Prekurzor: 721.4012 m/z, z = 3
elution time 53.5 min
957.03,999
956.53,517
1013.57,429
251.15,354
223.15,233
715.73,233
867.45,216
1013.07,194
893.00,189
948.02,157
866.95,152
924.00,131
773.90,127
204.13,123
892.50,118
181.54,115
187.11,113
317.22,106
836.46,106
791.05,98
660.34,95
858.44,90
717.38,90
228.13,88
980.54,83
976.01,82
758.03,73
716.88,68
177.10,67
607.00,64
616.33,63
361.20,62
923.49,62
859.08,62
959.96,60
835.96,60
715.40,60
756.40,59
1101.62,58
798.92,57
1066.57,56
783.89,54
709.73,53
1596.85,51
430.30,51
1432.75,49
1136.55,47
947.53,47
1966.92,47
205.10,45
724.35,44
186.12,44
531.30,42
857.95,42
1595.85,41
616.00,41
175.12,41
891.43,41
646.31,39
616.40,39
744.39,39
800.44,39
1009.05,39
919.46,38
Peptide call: HLQLAIRNDEELNK[+58.0055]LLGK, probability 75%
Assigned peaks:
* 186.12 = y2-H2O
* 187.11 = y2-NH3
* 204.13 = y2
* 223.15 = a2
* 228.13 = internal LN
* 251.15 = b2
* 317.22 = y3
* 361.20 = b3-H2O
* 430.30 = y4
* 531.30 = b9^2+
* 616.40 = y5
* 660.34 = b11^2+
* 715.40 = prec-H2O^3+
* 715.73 = prec-NH3^3+
* 716.88 = b12^2+
* 717.38 = b12^2+ iso1
* 773.90 = b13^2+
* 800.44 = y13^2+
* 835.96 = y14^2+
* 836.46 = y14^2+ iso1
* 857.95 = b14-H2O^2+
* 858.44 = b14-NH3^2+
* 866.95 = b14^2+
* 867.45 = b14^2+ iso1
* 892.50 = y15^2+
* 893.00 = y15^2+ iso1
* 923.49 = b15^2+
* 924.00 = b15^2+ iso1
* 947.53 = y16-H2O^2+
* 948.02 = y16-NH3^2+
* 956.53 = y16^2+
* 957.03 = y16^2+ iso1
* 1013.07 = y17^2+
* 1013.57 = y17^2+ iso1
* 1101.62 = y9
* 1432.75 = b12

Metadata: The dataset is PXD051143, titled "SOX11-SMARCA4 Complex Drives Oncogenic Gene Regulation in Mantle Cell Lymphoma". The sample originates from Homo sapiens. Experimental condition: strain: JVM2; material: nuclear protein extract; genotype: BioID2 only (control); treatment: doxycycline 0.1 ug/mL and biotin 50 uM; time: 24 h; extract: streptavidin pull-down of biotinylated proteins. Digestion was done with trypsin. Instrument: Orbitrap Fusion Lumos (fragmentation by HCD).